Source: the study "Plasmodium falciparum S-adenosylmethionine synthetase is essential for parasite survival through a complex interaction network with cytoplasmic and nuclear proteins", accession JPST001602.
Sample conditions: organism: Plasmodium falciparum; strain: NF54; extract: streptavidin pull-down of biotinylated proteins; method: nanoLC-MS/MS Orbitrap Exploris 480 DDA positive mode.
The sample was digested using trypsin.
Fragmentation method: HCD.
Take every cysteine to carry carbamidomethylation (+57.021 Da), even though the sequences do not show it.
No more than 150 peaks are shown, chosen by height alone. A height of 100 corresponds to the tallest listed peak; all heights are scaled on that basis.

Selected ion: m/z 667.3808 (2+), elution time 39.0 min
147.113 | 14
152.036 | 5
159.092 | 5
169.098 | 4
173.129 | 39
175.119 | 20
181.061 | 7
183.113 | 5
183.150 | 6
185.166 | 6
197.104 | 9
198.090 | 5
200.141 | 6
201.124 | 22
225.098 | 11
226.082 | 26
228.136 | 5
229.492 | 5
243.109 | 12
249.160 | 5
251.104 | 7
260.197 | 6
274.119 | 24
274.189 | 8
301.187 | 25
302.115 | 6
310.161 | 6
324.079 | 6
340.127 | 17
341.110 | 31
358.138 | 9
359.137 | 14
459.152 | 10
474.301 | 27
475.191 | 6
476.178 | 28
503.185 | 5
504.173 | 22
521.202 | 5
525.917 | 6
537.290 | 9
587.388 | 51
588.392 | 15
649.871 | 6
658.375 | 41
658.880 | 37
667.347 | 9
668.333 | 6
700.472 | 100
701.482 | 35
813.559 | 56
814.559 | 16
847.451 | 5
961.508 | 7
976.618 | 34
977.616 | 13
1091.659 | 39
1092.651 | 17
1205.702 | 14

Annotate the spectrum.
175.119 -> y1+ +R, 274.189 -> y2+ +V, 474.301 -> y4+ +SL, 587.388 -> y5+ +L, 700.472 -> y6+ +I, 813.559 -> y7+ +I, 976.618 -> y8+ +Y, 1091.659 -> y9+ +D, 1205.702 -> y10+ +N, 243.109 -> b2+ +QN, 358.138 -> b3+ +D, 521.202 -> b4+ +Y, 225.098 -> b2-H2O+, 226.082 -> b2-NH3+, 340.127 -> b3-H2O+, 341.110 -> b3-NH3+, 503.185 -> b4-H2O+, 504.173 -> b4-NH3+, 658.375 -> p-H2O++, 173.129 -> internal-LS-CO, 183.113 -> internal-LS-H2O, 201.124 -> internal-LS, 588.392 -> y5+ iso1, 658.880 -> p-H2O++ iso1, 814.559 -> y7+ iso1, 977.616 -> y8+ iso1

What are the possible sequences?
  QNDYIILSLVR - strong, 90%
  QNDYILLSLVR - very weak, 5%

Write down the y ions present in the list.
y1, y2, y4, y5, y6, y7, y8, y9 and y10.

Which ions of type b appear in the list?
b2, b3 and b4.

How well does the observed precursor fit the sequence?
Taking 667.3774 as the calculated m/z, the error equals +5.2 ppm.